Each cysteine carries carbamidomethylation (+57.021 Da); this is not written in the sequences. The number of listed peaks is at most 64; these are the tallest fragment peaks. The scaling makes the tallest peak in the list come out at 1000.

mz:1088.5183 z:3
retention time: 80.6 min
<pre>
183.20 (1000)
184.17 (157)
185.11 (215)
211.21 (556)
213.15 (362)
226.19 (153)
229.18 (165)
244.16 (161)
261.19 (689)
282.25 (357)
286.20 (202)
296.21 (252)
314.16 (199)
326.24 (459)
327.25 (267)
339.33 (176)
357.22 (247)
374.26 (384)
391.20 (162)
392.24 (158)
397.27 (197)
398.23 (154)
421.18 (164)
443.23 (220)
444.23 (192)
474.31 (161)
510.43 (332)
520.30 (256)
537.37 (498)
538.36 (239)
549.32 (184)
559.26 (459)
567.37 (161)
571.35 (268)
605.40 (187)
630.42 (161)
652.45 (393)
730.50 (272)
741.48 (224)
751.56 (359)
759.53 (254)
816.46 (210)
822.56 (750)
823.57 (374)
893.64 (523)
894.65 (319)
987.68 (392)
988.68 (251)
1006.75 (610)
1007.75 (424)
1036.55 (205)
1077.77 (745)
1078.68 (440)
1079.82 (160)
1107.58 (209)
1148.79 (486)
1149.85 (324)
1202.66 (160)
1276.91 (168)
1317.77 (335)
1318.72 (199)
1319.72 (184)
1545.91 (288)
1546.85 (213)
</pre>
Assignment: LDPIAGYKEPACDDPDTEQAALAAVDYINK
Match probability: 0.99
Elemental formula: C142H219N35O51S
Explained intensity: 54%
Bonds covered: 18 of 29
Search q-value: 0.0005
Precursor neutral mass: 3262.533 Da
Specificity: one end was not made by the enzyme
Ions assigned:
| m/z | ion |
|---|---|
| 211.21 | b2-H2O |
| 229.18 | b2 |
| 261.19 | y2 |
| 326.24 | b3 |
| 374.26 | y3 |
| 510.43 | b5 |
| 537.37 | y4 |
| 538.36 | y4 13C |
| 567.37 | b6 |
| 652.45 | y5 |
| 730.50 | b7 |
| 751.56 | y6 |
| 822.56 | y7 |
| 823.57 | y7 13C |
| 893.64 | y8 |
| 894.65 | y8 13C |
| 987.68 | b9 |
| 1006.75 | y9 |
| 1007.75 | y9 13C |
| 1077.77 | y10 |
| 1078.68 | y10 13C |
| 1148.79 | y11 |
| 1149.85 | y11 13C |
| 1276.91 | y12 |
| 1545.91 | b14 |
| 1546.85 | b14 13C |

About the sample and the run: enzyme=trypsin. Fragmentation by HCD. Low-resolution MS/MS; allow 0.5 m/z on fragment masses.